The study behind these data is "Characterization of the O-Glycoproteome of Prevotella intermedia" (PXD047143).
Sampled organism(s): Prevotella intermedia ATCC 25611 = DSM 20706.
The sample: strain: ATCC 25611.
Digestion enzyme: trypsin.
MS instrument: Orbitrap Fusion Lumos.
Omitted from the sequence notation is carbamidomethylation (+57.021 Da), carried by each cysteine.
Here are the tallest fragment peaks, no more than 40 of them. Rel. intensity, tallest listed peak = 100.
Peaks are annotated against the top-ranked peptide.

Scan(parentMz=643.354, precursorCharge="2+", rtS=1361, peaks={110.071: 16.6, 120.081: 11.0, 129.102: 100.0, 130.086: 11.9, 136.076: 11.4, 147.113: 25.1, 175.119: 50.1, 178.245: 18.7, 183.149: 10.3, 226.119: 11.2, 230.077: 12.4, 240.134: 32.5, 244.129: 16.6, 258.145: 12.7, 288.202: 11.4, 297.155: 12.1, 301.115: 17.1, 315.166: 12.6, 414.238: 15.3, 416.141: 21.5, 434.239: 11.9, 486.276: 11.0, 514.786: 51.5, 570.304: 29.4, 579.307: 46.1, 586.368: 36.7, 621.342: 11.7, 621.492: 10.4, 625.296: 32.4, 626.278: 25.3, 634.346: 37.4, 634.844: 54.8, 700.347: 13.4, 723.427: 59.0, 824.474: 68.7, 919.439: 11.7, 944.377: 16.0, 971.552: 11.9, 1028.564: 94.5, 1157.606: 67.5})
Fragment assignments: 175.12 [y1 +R]; 288.20 [y2 +I]; 586.37 [y5 +ANI]; 723.43 [y6 +H]; 824.47 [y7 +T]; 486.28 [y8(2+) +F]; 1028.56 [y9 +G]; 514.79 [y9(2+)]; 1157.61 [y10 +E]; 579.31 [y10(2+)]; 258.15 [b2 +KE]; 315.17 [b3 +G]; 700.35 [b6 +FTH]; 570.30 [y10-18(2+)]; 240.13 [b2-18]; 297.16 [b3-18]; 634.35 [precursor-18(2+)]; 634.84 [precursor-17(2+)]; 110.07 [imm. H]; 120.08 [imm. F]
Proposed peptides:
1. KEGFTHANIIR | 99%
Mods: none
Chemical formula: C57H92N18O16
Intensity explained: 64%
Bonds covered: 8 of 10
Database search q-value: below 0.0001
Precursor neutral mass: 1284.693 Da